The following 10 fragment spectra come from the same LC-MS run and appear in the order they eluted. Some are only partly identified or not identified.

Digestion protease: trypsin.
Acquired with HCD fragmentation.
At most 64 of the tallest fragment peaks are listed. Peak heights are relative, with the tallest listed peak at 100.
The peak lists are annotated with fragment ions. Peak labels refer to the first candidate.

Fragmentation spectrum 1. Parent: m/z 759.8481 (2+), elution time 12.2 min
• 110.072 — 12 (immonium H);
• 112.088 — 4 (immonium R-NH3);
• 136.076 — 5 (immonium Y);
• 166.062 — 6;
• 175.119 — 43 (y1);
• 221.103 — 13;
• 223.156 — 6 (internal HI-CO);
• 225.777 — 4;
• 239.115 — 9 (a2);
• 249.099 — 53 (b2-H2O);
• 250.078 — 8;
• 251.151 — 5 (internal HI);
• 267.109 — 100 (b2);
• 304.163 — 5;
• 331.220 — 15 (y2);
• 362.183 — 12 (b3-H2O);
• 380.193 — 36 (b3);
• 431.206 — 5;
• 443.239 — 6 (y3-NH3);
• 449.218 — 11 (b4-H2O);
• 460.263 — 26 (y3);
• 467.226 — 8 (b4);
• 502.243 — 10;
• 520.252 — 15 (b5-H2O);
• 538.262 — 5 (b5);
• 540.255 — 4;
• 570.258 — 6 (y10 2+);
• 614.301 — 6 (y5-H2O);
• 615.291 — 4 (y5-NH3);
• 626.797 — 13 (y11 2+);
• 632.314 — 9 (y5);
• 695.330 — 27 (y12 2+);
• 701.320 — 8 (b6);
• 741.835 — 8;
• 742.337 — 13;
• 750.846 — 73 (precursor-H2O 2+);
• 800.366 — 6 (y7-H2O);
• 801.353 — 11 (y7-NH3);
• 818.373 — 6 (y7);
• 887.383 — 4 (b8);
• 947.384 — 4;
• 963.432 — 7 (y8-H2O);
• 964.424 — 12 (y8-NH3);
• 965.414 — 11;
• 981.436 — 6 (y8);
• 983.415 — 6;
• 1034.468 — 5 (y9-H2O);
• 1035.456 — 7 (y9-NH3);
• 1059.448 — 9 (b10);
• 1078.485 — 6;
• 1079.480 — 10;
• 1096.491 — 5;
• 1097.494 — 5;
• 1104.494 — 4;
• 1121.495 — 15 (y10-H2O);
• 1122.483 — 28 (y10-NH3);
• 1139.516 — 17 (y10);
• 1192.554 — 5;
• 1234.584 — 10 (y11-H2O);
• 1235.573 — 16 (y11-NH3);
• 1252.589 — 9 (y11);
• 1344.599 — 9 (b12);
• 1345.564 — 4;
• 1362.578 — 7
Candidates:
- EHISAYGEGN(+0.98)ERR (0.98)

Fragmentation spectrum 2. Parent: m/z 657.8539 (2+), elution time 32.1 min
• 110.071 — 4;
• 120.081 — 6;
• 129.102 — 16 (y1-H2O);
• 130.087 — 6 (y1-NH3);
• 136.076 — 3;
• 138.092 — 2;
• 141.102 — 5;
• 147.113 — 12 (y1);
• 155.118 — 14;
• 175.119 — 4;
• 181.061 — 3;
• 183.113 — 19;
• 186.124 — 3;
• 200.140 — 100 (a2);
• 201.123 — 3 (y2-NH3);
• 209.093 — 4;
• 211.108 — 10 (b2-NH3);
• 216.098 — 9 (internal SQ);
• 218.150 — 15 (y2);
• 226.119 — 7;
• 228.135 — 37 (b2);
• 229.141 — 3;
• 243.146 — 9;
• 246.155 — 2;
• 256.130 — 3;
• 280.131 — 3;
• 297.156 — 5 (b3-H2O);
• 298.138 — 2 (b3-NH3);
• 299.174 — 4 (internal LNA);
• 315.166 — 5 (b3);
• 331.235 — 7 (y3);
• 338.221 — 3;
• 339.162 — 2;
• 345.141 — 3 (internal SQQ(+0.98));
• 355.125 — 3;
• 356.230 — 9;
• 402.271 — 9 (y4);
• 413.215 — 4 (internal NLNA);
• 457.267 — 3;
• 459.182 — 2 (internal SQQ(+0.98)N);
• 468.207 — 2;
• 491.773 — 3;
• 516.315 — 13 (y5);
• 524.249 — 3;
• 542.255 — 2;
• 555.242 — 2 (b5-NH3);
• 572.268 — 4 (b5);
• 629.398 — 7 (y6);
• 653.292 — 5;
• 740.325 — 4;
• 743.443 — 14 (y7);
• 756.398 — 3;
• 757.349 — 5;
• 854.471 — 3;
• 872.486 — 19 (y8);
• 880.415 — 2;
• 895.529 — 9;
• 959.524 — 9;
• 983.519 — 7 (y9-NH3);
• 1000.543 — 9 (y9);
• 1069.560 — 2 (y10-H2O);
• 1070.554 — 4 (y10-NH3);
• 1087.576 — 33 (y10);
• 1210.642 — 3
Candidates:
- NLSQQ(+0.98)NLNALAK (0.99)

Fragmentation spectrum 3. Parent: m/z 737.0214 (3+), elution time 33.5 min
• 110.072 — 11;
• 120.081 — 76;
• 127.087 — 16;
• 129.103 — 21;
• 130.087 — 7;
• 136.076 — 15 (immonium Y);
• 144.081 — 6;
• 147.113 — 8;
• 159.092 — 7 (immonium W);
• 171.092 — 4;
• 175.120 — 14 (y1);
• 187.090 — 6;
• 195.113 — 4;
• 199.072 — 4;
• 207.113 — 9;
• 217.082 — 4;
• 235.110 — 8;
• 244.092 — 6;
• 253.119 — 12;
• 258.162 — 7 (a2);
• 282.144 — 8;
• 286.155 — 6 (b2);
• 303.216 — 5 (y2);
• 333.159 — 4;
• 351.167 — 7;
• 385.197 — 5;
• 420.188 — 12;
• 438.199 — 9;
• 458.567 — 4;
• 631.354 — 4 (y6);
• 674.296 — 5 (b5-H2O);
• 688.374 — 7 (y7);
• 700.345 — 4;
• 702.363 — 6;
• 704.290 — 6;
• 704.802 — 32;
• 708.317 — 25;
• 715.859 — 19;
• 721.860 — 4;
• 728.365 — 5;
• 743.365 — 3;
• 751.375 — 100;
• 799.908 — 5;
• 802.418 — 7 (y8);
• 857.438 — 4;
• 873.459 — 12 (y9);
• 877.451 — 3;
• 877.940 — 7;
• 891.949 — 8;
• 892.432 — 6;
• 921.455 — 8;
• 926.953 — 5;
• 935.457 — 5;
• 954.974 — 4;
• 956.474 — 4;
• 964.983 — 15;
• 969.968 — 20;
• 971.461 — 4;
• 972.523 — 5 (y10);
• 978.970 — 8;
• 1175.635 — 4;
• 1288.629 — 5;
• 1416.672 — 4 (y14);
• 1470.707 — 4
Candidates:
- VWENYVEGEEVANGGAAEKR at M+2 (0.90)

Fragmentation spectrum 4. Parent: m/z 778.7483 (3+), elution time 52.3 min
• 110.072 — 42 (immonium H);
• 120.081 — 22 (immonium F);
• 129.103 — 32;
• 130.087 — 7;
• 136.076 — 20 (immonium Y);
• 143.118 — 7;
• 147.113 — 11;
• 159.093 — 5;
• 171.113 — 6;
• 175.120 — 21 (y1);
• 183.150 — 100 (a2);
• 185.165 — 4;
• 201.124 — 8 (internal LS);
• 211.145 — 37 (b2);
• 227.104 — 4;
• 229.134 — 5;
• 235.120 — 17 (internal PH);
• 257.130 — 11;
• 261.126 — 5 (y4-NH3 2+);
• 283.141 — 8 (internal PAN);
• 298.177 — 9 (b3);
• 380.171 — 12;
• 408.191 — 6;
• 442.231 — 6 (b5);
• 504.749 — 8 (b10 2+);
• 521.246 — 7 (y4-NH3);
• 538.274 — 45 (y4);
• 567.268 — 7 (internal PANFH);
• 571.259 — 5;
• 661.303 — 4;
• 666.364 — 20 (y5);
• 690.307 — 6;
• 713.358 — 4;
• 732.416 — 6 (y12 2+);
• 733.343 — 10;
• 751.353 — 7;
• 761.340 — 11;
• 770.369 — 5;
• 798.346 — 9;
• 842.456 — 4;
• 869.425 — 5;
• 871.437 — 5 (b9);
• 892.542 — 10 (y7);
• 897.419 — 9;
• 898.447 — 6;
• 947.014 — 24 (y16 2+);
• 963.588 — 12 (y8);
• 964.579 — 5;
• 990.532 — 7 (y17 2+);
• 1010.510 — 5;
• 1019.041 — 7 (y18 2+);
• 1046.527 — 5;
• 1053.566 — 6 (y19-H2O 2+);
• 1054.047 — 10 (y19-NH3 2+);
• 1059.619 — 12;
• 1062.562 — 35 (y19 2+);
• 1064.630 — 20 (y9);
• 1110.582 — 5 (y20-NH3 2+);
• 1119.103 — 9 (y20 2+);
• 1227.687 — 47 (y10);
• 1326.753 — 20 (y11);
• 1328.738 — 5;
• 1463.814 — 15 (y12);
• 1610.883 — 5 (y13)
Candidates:
- PLSGSPANFHVYTALLKPHER (0.99)

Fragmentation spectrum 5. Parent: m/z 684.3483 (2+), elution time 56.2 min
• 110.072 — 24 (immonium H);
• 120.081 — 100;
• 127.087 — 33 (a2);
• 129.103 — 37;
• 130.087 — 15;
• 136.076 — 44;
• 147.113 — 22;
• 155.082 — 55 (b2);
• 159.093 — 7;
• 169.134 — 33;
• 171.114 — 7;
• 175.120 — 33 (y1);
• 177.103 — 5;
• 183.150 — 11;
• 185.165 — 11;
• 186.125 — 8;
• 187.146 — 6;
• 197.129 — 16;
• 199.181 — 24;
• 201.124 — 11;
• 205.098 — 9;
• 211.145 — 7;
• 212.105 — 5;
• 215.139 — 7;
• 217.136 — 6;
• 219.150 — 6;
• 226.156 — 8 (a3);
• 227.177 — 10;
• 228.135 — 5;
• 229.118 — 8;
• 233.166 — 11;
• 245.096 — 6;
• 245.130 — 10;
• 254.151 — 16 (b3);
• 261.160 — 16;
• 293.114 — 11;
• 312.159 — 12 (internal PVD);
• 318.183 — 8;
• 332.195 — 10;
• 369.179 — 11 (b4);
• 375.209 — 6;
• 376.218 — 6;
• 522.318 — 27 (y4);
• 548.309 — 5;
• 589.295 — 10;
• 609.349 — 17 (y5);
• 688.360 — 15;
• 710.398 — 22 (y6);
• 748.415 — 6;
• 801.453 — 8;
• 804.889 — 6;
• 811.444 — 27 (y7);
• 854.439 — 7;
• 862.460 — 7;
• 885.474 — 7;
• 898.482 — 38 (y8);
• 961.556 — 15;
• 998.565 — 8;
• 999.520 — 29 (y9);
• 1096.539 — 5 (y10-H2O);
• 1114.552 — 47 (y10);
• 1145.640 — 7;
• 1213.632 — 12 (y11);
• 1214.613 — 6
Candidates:
- GPVDTSTTSPIHR (0.99)

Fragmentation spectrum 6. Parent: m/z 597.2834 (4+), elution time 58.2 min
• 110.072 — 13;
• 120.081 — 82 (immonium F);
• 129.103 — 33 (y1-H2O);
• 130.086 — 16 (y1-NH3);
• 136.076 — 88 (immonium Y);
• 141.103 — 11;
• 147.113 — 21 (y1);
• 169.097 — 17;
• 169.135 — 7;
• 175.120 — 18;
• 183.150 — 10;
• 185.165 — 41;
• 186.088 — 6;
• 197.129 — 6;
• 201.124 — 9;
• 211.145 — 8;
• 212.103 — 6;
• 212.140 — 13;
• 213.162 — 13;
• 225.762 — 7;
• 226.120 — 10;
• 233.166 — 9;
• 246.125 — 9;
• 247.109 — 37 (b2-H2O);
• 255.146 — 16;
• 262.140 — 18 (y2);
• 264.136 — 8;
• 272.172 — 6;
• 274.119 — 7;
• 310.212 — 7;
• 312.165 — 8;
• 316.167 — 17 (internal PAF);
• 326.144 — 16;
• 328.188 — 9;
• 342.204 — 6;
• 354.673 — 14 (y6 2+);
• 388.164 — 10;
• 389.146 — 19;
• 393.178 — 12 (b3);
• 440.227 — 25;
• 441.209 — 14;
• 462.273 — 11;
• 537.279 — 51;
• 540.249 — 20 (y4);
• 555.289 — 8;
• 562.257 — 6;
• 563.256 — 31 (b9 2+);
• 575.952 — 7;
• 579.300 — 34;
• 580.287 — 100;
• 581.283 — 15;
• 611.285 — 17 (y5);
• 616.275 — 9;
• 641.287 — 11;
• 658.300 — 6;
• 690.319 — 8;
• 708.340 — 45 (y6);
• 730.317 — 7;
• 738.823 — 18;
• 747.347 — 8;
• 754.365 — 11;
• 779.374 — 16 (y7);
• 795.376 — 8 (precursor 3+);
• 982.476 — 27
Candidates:
- TYQM(+15.99)DNKLDGFYIAPAFMDK at M+2 (0.90)

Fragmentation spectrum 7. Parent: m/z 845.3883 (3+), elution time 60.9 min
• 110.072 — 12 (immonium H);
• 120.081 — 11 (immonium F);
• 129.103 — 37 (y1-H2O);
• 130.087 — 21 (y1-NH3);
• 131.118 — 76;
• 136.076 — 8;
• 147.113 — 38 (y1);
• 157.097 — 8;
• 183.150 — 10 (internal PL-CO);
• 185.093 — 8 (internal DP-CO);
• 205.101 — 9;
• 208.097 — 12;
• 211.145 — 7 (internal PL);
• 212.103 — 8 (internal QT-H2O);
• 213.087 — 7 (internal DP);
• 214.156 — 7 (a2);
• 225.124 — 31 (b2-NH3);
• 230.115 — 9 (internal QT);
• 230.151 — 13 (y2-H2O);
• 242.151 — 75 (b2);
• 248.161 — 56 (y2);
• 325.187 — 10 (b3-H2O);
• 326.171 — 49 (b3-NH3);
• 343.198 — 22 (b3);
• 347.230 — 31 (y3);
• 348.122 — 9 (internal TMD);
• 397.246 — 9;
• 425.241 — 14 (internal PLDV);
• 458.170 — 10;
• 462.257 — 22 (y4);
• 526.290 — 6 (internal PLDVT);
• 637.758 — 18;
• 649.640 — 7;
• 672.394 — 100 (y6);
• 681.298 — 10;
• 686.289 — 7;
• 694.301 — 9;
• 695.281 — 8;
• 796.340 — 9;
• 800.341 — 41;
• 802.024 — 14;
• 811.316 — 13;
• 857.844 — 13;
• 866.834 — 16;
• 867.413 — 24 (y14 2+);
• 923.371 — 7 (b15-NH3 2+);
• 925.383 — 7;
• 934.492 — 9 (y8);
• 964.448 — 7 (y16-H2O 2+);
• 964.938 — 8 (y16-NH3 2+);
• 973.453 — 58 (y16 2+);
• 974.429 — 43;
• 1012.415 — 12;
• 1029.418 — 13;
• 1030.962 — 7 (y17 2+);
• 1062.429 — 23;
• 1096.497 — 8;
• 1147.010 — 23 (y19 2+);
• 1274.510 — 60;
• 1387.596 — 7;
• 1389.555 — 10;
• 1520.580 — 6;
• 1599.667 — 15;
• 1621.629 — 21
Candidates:
- IQTMDPDHEDRFDFDPLDVTK (0.99)

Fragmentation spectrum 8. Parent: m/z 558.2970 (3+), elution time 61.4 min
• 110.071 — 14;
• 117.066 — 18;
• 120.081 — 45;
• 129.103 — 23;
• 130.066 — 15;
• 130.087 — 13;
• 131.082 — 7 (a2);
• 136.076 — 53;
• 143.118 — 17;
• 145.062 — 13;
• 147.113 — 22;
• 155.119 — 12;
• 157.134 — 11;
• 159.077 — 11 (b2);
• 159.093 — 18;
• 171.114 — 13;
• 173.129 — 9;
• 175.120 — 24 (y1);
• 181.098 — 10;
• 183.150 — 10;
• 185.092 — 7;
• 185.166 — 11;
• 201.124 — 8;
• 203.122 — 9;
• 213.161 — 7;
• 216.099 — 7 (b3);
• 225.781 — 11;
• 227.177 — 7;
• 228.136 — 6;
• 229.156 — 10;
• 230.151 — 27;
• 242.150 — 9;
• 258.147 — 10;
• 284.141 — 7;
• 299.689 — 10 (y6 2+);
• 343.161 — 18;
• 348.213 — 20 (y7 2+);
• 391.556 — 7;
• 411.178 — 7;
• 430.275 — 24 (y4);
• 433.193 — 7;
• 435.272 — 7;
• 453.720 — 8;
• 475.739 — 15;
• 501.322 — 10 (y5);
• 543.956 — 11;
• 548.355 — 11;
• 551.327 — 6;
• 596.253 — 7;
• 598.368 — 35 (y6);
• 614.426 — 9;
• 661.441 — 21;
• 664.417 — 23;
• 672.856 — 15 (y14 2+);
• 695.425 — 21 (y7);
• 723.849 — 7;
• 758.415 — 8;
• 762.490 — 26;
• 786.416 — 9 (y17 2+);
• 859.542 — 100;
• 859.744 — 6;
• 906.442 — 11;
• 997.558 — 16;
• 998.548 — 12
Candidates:
- TGGLGDVLGGLPPALAAR and a potassium ion in place of a proton (+37.956 Da), position not fixed by the fragments (0.90)

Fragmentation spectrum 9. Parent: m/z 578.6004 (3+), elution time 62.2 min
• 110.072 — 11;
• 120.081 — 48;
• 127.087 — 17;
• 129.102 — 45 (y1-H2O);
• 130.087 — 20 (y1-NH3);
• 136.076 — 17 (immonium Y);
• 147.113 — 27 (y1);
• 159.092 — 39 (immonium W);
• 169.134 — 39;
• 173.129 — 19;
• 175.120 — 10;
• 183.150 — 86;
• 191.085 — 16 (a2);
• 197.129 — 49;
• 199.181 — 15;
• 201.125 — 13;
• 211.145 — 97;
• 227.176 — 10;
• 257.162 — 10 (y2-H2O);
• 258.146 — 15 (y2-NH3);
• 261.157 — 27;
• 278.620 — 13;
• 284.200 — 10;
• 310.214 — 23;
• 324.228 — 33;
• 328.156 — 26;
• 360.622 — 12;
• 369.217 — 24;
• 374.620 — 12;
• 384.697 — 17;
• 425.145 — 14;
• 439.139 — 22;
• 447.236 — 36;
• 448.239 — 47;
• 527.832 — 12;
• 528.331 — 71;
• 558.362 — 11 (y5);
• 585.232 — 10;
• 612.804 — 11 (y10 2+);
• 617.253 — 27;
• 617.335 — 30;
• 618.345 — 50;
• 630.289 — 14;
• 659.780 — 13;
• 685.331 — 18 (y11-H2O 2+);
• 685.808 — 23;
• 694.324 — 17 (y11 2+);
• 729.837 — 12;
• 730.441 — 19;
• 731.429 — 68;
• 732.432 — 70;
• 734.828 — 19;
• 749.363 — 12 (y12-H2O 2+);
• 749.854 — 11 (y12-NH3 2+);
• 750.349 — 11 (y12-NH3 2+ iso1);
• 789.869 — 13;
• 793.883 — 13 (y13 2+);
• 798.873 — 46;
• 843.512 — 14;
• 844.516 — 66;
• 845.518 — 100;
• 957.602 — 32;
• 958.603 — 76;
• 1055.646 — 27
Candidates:
- M(+15.99)AQYAEELWGLLQK with a calcium ion in place of two protons (+37.947 Da); the site is not settled (0.35)

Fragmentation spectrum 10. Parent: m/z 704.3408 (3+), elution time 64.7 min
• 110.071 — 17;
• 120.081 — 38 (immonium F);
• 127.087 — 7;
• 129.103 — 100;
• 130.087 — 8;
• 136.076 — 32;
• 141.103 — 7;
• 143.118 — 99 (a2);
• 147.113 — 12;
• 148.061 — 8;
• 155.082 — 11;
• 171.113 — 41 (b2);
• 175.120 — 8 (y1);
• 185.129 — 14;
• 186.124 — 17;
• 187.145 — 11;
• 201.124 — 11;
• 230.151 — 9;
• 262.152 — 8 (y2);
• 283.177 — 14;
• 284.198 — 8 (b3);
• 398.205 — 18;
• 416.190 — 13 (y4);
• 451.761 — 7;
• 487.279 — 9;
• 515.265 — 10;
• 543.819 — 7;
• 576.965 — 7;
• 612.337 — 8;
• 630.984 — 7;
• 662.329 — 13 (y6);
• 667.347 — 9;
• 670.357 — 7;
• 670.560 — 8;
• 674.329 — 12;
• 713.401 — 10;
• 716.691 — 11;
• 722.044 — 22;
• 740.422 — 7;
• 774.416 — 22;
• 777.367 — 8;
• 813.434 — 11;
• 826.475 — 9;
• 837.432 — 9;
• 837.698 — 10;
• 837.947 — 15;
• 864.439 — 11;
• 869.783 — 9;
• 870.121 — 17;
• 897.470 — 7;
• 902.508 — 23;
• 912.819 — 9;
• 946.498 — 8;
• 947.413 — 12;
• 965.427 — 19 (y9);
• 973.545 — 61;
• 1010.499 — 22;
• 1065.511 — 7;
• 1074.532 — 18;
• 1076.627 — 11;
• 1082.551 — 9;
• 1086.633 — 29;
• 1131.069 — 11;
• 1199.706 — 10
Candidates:
- GILGFTEDDVVSTDFVGD(-18.01)SR (0.35)